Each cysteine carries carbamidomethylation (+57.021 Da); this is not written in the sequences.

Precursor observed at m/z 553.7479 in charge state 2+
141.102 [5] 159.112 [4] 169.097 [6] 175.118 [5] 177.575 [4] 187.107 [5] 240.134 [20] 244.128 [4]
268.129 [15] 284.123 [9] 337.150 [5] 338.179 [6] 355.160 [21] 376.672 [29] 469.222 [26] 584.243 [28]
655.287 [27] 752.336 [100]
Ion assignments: 752.336 (y6) | 376.672 (y6²⁺) | 584.243 (y4) | 655.287 (y5) | 469.222 (y3) | 355.160 (b4) | 240.134 (a3) | 268.129 (b3) | 284.123 (int(PAD)) | 338.179 (y2) | 169.097 (int(PA)) | 175.118 (y1) | 337.150 (b4-H2O) | 187.107 (int(VS)) | 141.102 (int(PA-CO)) | 159.112 (int(VS-CO)) | 244.128 (int(GVS))
Hits:
1. (pyro)-QGVSPADMYR (99%)
Modifications: cyclisation to pyroglutamate on the N-terminus
Formula: C47H71N13O16S
Explained intensity: 99%
Bond coverage: 7 of 9
Organism: Mus musculus
Order not shown by the fragments: Q1-V3

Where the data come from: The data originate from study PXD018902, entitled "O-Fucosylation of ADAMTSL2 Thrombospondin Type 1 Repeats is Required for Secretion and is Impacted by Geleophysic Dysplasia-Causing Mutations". Sample source (organism): Mus musculus. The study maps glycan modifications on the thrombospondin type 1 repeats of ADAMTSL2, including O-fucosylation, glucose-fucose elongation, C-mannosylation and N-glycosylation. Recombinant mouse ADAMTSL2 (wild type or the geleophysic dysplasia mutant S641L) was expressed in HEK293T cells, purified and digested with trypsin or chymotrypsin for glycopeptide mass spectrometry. Ni-NTA-purified ADAMTSL2-Myc-6xHis denatured in urea, reduced with TCEP, alkylated with iodoacetamide, digested with trypsin or chymotrypsin, ZipTip desalted; nano-LC C18 30 min gradient, Q Exactive positive mode, top-10 HCD data-dependent MS/MS. Conditions of this sample: strain: HEK293T (expression host); material: purified recombinant ADAMTSL2-Myc-6xHis protein. Cleavage enzyme: trypsin. These are HCD spectra acquired on Q Exactive.